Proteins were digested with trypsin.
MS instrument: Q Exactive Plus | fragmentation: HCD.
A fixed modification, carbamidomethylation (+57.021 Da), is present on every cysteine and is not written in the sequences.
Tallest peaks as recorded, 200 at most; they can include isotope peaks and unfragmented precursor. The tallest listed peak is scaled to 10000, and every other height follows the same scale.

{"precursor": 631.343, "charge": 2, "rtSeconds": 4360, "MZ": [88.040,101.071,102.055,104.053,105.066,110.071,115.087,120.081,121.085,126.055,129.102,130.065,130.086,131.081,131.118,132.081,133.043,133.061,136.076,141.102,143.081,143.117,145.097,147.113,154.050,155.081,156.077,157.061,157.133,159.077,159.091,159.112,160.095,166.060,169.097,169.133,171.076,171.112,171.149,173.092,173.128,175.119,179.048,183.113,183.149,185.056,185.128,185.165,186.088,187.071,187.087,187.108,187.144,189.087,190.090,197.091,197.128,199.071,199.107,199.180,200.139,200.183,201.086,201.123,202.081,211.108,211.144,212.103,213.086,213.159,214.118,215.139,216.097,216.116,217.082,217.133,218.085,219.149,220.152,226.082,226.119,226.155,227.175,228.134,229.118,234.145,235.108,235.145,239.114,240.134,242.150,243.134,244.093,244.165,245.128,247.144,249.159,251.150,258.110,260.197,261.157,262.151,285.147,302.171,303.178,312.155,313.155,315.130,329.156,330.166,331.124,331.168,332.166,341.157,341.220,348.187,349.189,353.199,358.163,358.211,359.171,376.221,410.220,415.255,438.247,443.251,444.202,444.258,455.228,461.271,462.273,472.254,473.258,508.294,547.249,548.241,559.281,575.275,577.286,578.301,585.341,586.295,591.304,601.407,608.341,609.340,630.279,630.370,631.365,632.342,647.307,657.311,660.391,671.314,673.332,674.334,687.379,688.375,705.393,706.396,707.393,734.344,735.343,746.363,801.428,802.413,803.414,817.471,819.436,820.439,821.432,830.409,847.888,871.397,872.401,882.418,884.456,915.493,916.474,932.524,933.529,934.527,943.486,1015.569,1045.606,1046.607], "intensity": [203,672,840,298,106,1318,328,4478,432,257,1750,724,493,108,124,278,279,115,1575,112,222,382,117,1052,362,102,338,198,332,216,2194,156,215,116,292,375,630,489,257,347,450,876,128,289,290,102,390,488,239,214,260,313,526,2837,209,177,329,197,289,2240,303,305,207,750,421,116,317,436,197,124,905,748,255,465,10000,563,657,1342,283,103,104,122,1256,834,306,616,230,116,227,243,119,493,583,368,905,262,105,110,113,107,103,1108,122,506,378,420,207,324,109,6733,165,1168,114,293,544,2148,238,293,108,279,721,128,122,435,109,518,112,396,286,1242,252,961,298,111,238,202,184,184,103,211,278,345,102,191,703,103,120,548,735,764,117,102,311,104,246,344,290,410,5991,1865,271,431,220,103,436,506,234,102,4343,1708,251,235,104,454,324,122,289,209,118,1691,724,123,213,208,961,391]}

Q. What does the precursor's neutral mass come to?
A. First m/z − 1.00728, then × 2: 1260.671 Da.

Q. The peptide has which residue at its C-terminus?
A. That is lysine (K).

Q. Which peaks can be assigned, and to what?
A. 147.113 (y1 +K), 234.145 (y2 +S), 348.187 (y3 +N), 461.271 (y4 +I), 608.341 (y5 +F), 705.393 (y6 +P), 353.199 (y6^2), 819.436 (y7 +N), 410.220 (y7^2), 932.524 (y8 +I), 1045.606 (y9 +L), 217.082 (b2 +SE), 330.166 (b3 +L), 443.251 (b4 +I), 129.102 (y1-18), 130.086 (y1-17), 687.379 (y6-18), 802.413 (y7-17), 915.493 (y8-17), 199.071 (b2-18), 312.155 (b3-18), 189.087 (a2), 302.171 (a3), 415.255 (a4), 199.180 (LI-28 internal), 200.139 (IN-28 internal), 202.081 (NS internal), 212.103 (NP internal), 215.139 (EL-28 internal), 217.133 (PF-28 internal), 227.175 (LI internal), 228.134 (IN internal), 243.134 (EL internal), 245.128 (PF internal), 341.220 (LIN internal), 358.211 (PFI internal), 359.171 (NPF internal), 472.254 (INPF internal), 102.055 (E immonium), 120.081 (F immonium), 121.085 (F immonium iso1), 190.090 (a2 iso1), 200.183 (LI-28 internal iso1), 218.085 (b2 iso1), 331.168 (b3 iso1), 349.189 (y3 iso1), 462.273 (y4 iso1), 473.258 (INPF internal iso1), 609.340 (y5 iso1), 706.396 (y6 iso1), 707.393 (y6 iso2), 803.414 (y7-17 iso1), 820.439 (y7 iso1), 933.529 (y8 iso1), 934.527 (y8 iso2), 1046.607 (y9 iso1)

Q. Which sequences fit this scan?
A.
  SELINPFINSK: 0.99